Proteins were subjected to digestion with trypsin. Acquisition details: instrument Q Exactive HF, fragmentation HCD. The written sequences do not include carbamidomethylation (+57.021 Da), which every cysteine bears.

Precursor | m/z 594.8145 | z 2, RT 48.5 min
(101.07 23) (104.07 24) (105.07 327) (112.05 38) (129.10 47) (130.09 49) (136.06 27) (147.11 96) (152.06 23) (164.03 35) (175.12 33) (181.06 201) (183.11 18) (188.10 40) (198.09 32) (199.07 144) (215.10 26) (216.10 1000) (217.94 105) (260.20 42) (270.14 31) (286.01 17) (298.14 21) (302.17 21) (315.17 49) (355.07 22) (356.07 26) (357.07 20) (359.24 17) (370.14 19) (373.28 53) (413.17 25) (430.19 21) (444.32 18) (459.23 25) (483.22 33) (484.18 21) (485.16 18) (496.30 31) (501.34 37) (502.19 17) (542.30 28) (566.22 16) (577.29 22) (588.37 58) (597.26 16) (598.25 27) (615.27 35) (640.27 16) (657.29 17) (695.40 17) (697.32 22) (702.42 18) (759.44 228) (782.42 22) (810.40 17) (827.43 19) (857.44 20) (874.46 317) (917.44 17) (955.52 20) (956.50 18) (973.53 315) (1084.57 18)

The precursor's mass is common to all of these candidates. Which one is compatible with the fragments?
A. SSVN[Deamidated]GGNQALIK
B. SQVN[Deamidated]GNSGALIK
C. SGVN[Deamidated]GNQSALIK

Final answer: B, SQVN[Deamidated]GNSGALIK.

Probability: 0.99
Assigned peaks: 147.11 (y1+), 260.20 (y2+), 373.28 (y3+), 444.32 (y4+), 501.34 (y5+), 588.37 (y6+), 702.42 (y7+), 759.44 (y8+), 874.46 (y9+), 973.53 (y10+), 216.10 (b2+), 315.17 (b3+), 430.19 (b4+), 129.10 (y1-H2O+), 130.09 (y1-NH3+), 857.44 (y9-NH3+), 955.52 (y10-H2O+), 956.50 (y10-NH3+), 1084.57 (y11-NH3+), 542.30 (y11-H2O++), 198.09 (b2-H2O+), 199.07 (b2-NH3+), 298.14 (b3-NH3+), 413.17 (b4-NH3+), 188.10 (a2+), 215.10 (internal-VN[Deamidated]), 101.07 (imm. Q)